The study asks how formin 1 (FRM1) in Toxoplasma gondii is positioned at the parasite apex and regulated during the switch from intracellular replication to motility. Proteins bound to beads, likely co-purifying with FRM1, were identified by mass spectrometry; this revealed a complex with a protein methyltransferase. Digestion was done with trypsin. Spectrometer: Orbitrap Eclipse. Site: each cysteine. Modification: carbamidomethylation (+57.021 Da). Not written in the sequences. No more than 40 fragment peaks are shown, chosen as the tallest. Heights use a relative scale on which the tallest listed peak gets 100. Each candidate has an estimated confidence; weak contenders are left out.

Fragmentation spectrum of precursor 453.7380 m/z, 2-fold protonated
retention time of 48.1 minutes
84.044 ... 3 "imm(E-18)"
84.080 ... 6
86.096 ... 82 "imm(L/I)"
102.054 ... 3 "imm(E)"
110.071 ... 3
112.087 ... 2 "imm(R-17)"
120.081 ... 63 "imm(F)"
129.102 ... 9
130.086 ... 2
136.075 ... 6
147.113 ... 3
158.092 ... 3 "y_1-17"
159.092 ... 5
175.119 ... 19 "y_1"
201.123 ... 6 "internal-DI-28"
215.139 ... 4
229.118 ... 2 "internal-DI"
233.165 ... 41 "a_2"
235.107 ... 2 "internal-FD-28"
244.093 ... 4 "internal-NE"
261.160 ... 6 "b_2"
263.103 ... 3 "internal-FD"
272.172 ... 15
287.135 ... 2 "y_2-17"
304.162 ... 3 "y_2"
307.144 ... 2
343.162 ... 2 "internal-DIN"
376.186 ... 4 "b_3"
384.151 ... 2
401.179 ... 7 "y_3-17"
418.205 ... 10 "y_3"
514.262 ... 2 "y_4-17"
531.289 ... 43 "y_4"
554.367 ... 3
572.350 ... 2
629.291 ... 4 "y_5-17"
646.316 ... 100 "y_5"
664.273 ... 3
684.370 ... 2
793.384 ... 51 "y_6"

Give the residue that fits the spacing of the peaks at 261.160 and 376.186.
The distance between the peaks is 115.026, which fits the residue mass of aspartate (D), 115.027.

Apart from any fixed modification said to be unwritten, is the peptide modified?
No, none to report.

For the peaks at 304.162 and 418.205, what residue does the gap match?
They sit 114.043 apart, and that matches asparagine (N) (residue mass 114.043).

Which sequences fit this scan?
LFDINER (0.99)